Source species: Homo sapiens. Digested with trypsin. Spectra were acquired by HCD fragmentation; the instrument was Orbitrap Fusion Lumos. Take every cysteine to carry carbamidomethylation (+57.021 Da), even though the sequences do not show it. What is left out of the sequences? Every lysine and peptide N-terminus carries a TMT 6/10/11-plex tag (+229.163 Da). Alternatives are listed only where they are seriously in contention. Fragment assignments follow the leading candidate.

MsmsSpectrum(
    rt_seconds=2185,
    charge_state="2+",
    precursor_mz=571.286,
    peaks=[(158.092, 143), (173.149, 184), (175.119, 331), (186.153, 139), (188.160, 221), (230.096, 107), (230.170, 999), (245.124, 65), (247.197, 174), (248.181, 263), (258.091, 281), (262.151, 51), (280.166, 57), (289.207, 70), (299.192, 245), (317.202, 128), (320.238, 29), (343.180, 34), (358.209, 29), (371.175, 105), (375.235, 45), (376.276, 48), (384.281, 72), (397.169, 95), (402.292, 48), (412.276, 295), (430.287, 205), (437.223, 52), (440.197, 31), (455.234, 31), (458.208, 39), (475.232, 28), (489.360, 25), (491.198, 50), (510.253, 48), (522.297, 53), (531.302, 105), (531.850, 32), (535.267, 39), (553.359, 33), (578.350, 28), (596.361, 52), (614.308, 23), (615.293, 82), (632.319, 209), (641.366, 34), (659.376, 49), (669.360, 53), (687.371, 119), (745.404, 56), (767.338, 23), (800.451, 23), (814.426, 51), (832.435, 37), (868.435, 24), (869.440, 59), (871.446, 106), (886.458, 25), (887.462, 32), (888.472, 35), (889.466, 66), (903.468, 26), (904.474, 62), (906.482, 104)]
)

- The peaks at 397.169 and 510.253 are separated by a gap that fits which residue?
  It works out to 113.084, which fits leucine or isoleucine (L/I) (residue mass 113.084).

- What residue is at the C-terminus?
  Arginine (R)

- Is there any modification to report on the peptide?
  Yes. Modification list: phosphorylation on S1.

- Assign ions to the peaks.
  m/z 175.119: y1
m/z 262.151: y2
m/z 375.235: y3
m/z 535.267: y4
m/z 632.319: y5
m/z 745.404: y6
m/z 397.169: b1
m/z 510.253: b2
m/z 767.338: b4
m/z 158.092: y1-NH3
m/z 245.124: y2-NH3
m/z 358.209: y3-NH3
m/z 614.308: y5-H2O
m/z 615.293: y5-NH3
m/z 412.276: b2-H3PO4
m/z 669.360: b4-H3PO4
m/z 522.297: p-H3PO4++
m/z 371.175: LPC internal
m/z 458.208: PCIS internal
m/z 230.170: intact tag

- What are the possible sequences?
  S(ph)LPCISR
Estimated probability: 99%